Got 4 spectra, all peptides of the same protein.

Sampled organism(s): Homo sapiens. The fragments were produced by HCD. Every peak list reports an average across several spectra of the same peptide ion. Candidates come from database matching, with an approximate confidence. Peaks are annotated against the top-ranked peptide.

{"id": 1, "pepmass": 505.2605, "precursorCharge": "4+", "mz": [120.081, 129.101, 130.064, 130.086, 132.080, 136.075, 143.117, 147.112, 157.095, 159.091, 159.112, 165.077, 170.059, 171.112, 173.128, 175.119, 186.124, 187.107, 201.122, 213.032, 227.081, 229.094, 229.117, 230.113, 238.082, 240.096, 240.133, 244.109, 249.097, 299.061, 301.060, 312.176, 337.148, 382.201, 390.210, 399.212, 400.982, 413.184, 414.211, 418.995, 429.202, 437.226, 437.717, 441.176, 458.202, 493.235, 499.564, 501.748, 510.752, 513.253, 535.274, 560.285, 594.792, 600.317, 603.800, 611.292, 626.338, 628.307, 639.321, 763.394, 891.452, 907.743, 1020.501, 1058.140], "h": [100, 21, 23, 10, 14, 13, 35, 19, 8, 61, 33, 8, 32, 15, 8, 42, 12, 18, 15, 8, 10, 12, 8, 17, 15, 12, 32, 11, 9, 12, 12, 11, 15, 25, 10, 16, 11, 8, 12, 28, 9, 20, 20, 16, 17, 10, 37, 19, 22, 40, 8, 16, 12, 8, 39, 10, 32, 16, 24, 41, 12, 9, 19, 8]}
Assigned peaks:
129.101 internal GV-CO
143.117 a2
157.095 internal GV
159.091 immonium W
159.112 internal SV-CO
171.112 b2
175.119 y1
187.107 internal SV
201.122 internal DL-CO
229.117 internal DL
244.109 internal WG
312.176 y2
382.201 y6²⁺
399.212 y3
414.211 b4
437.226 y7-H2O²⁺
437.717 y7-NH3²⁺
458.202 internal WGVD
501.748 y8-H2O²⁺
510.752 y8²⁺
513.253 y4
560.285 y9²⁺
594.792 y10-H2O²⁺
600.317 a6
603.800 y10²⁺
626.338 y5
628.307 b6
639.321 y11²⁺
763.394 y6
891.452 y7
1020.501 y8
Putative IDs:
1. VAWGVDLASVEQHINSHR, confident, 99%

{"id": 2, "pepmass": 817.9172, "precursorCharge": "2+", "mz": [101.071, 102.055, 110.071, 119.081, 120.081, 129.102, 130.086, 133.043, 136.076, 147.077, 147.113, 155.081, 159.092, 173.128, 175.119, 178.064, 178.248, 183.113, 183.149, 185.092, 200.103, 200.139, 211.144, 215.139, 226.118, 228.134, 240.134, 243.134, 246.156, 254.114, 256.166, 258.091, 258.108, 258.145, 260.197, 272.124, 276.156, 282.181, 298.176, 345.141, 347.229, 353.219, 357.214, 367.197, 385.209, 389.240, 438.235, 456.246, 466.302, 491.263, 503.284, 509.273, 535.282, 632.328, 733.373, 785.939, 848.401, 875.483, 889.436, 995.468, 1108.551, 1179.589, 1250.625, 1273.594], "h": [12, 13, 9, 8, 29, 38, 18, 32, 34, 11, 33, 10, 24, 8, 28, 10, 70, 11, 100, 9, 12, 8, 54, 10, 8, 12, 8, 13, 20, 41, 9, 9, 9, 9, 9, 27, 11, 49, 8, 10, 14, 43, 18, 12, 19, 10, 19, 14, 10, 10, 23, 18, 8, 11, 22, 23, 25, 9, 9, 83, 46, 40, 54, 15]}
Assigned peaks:
102.055 immonium E
120.081 immonium F
129.102 y1-H2O
130.086 y1-NH3
147.077 a2
147.113 y1
183.149 internal PI-CO
185.092 internal SP
200.139 internal NL-CO
211.144 internal PI
215.139 internal LE-CO
228.134 internal NL
243.134 internal LE
254.114 b3-H2O
256.166 internal IAA
258.145 y2-H2O
272.124 b3
276.156 y2
282.181 internal PIA
298.176 internal SPI
345.141 internal TEN
353.219 internal PIAA
357.214 a4
367.197 b4-H2O
385.209 b4
389.240 y3
438.235 b5-H2O
456.246 b5
466.302 internal PIAAI
503.284 y4
509.273 b6-H2O
632.328 y5
733.373 y6
848.401 y7
995.468 y8
1108.551 y9
1179.589 y10
1250.625 y11
Putative IDs:
1. SSPIAAIFDTENLEK, confident, 99%

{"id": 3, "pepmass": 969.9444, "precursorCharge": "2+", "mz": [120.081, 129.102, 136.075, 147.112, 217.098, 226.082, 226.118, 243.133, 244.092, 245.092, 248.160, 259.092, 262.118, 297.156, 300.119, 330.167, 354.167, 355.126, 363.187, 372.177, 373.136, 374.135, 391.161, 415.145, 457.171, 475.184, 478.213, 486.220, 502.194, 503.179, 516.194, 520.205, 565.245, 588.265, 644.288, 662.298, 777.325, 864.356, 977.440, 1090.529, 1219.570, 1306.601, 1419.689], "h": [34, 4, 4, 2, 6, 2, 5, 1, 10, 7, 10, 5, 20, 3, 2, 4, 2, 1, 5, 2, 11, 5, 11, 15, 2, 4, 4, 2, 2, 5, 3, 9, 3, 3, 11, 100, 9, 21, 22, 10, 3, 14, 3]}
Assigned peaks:
120.081 immonium F
129.102 y1-H2O
147.112 y1
226.082 internal NE-H2O
243.133 internal EL
244.092 internal NE
245.092 b2-NH3
248.160 y2
259.092 internal EE
262.118 b2
300.119 internal SDP
330.167 internal ELS
354.167 internal EEL-H2O
355.126 internal NEE-H2O
363.187 y3
372.177 internal EEL
373.136 internal NEE
374.135 b3-NH3
391.161 b3
415.145 internal DPSD
478.213 y4
486.220 internal NEEL
502.194 b4-H2O
503.179 b4-NH3
516.194 internal PSDDT
520.205 b4
565.245 y5
644.288 y6-H2O
662.298 y6
777.325 y7
864.356 y8
977.440 y9
1090.529 y10
1219.570 y11
1306.601 y12
1419.689 y13
Putative IDs:
1. FNEELSEILSDPSDDTK, confident, 99%

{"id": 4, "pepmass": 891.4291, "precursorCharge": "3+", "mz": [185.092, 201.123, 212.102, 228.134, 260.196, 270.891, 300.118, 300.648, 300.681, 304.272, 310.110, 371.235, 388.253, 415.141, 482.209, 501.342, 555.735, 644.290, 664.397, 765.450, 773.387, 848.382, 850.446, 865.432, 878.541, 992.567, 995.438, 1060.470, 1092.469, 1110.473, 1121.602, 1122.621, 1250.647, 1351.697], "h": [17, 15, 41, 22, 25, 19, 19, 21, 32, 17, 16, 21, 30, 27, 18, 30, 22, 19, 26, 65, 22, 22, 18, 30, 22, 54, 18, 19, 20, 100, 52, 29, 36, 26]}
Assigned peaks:
185.092 b2
212.102 internal PN
228.134 internal NL
260.196 y2
300.118 b3
371.235 y3-NH3
388.253 y3
415.141 b4
501.342 y4
555.735 b10²⁺
644.290 b6
664.397 y5
765.450 y6
773.387 y13-NH3²⁺
848.382 b8
878.541 y7
992.567 y8
995.438 b9
1092.469 b10-H2O
1110.473 b10
1121.602 y9
1122.621 y9 iso1
1250.647 y10
1351.697 y11
Putative IDs:
1. PSDDTKGFFDPNTEENLTYLQLK, confident, 99%

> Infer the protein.
Desmoplakin (DSP, P15924).